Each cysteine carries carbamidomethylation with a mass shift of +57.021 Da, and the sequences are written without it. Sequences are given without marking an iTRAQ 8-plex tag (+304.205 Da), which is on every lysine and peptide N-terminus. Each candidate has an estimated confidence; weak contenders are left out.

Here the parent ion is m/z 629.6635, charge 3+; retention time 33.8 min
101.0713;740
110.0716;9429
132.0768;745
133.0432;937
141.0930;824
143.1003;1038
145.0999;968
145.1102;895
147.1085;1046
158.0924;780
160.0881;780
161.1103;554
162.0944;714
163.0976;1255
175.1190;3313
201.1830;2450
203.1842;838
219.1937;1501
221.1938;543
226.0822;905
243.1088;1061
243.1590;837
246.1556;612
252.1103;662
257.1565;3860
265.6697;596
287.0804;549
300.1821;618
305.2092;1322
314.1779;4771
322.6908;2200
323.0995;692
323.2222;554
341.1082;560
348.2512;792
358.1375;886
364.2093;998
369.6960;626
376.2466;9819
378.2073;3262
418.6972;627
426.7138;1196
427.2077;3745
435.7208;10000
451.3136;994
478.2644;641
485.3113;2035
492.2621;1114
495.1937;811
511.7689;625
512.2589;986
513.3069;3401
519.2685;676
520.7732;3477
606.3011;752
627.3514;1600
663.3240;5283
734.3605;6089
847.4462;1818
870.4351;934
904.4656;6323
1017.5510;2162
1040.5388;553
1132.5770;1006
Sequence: AHNQDLGLAGSCLAR (prob. 0.99)
Chemical formula: C71[13C]7H131N26[15N]O25S | Explained intensity: 80% | Bonds covered: 13 of 14 | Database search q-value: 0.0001 | Source protein: Collagen alpha-2(IV) chain (COL4A2, P08572) | Position in protein: 1526-1540 | Measured neutral mass: 1885.969 Da | Stretches of unproven order: C12-L13
Fragment matches: {"435.7208": "b5²⁺", "376.2466": "b1", "110.0716": "imm H", "904.4656": "y9", "734.3605": "y7", "663.3240": "y6", "314.1779": "b3²⁺", "257.1565": "b2²⁺", "427.2077": "b5-NH3²⁺", "520.7732": "b7²⁺", "513.3069": "b2", "175.1190": "y1", "378.2073": "b4²⁺", "1017.5510": "y10", "485.3113": "a2", "847.4462": "y8", "627.3514": "b3", "305.2092": "intact tag", "426.7138": "b5-H2O²⁺", "492.2621": "b6²⁺", "243.1088": "int. NQ", "1132.5770": "y11", "512.2589": "b7-NH3²⁺", "133.0432": "imm C(cam)", "870.4351": "b5", "358.1375": "int. NQD", "495.1937": "int. HNQD", "348.2512": "a1", "158.0924": "y1-NH3", "606.3011": "y5", "101.0713": "imm Q", "519.2685": "y4", "252.1103": "int. HN", "369.6960": "b4-NH3²⁺", "511.7689": "b7-H2O²⁺", "246.1556": "y2", "1040.5388": "b7"}

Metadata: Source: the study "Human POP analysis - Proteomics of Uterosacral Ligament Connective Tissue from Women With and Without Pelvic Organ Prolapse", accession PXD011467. Organism(s): Homo sapiens. The sample: material: uterosacral ligament connective tissue. For digestion, trypsin was used. Instrument: Q Exactive.